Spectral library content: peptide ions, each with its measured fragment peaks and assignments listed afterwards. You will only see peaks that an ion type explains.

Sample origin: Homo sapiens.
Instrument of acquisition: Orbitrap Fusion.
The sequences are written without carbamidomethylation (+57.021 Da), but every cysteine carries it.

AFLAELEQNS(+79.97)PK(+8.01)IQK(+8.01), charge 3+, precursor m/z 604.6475
120.079 : 64 [Imm-F]
137.115 : 16 [y1-H2O]
155.125 : 21 [y1]
157.132 : 11 [internal LA-CO]
185.127 : 14 [internal LA]
191.115 : 100 [a2]
201.085 : 9 [internal AE]
219.110 : 49 [b2]
283.181 : 11 [y2]
314.167 : 21 [internal LAE]
332.193 : 14 [b3]
396.268 : 8 [y3]
403.228 : 7 [b4]
535.300 : 11 [y9-H3PO4²⁺]
591.837 : 18 [y10-H3PO4²⁺]
592.349 : 10 [y10-H3PO4²⁺ iso1]
629.422 : 27 [y5]
640.825 : 9 [y10²⁺]
656.352 : 8 [y11-H3PO4²⁺]
691.870 : 26 [y12-H3PO4²⁺]
696.346 : 12 [y11-H2O²⁺]
740.859 : 14 [y12²⁺]
812.488 : 15 [y7-H3PO4]
1021.491 : 13 [y8-NH3]
Est. probability: 0.99

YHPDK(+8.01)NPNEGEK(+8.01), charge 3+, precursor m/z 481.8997
136.075 : 28 [Imm-Y]
137.116 : 33 [y1-H2O]
155.126 : 17 [y1]
185.091 : 7 [internal PD-CO]
212.102 : 6 [internal NP]
213.086 : 11 [internal PD]
252.143 : 7 [internal DK(+8.01)]
273.134 : 44 [a2]
301.129 : 100 [b2]
341.190 : 14 [y3]
349.196 : 14 [internal PDK(+8.01)]
427.545 : 5 [y11³⁺]
452.222 : 5 [y4-H2O]
463.238 : 19 [internal PDK(+8.01)N]
466.245 : 6 [y8²⁺]
470.232 : 8 [y4]
523.758 : 7 [y9²⁺]
527.211 : 4 [internal PNEGE]
563.766 : 6 [y10-NH3²⁺]
572.284 : 30 [y10²⁺]
584.275 : 13 [y5]
663.324 : 4 [y6-H2O]
664.303 : 5 [y6-NH3]
681.330 : 62 [y6]
777.368 : 4 [y7-H2O]
778.350 : 6 [y7-NH3]
795.374 : 20 [y7]
931.482 : 11 [y8]
1046.507 : 15 [y9]
Est. probability: 0.99

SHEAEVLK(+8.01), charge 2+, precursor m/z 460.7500
137.115 : 36 [y1-H2O]
155.125 : 59 [y1]
183.076 : 2 [internal EA-H2O]
197.101 : 20 [a2]
201.085 : 4 [internal EA]
201.121 : 2 [internal EV-CO]
207.085 : 5 [b2-H2O]
225.095 : 100 [b2]
229.115 : 3 [internal EV]
250.197 : 5 [y2-H2O]
267.105 : 5 [internal HE]
268.208 : 40 [y2]
300.152 : 7 [internal AEV]
312.116 : 5 [internal EAE-H2O]
330.125 : 21 [internal EAE]
336.126 : 7 [b3-H2O]
354.136 : 27 [b3]
367.274 : 13 [y3]
417.228 : 46 [y7²⁺]
425.172 : 14 [b4]
429.193 : 12 [internal EAEV]
451.739 : 2 [precursor-H2O²⁺]
467.182 : 6 [internal HEAE]
496.317 : 3 [y4]
526.216 : 6 [a5]
536.201 : 6 [b5-H2O]
554.213 : 54 [b5]
567.351 : 18 [y5]
625.286 : 13 [a6]
635.268 : 9 [b6-H2O]
653.279 : 44 [b6]
678.379 : 9 [y6-H2O]
696.390 : 55 [y6]
738.367 : 2 [a7]
766.359 : 5 [b7]
Est. probability: 0.99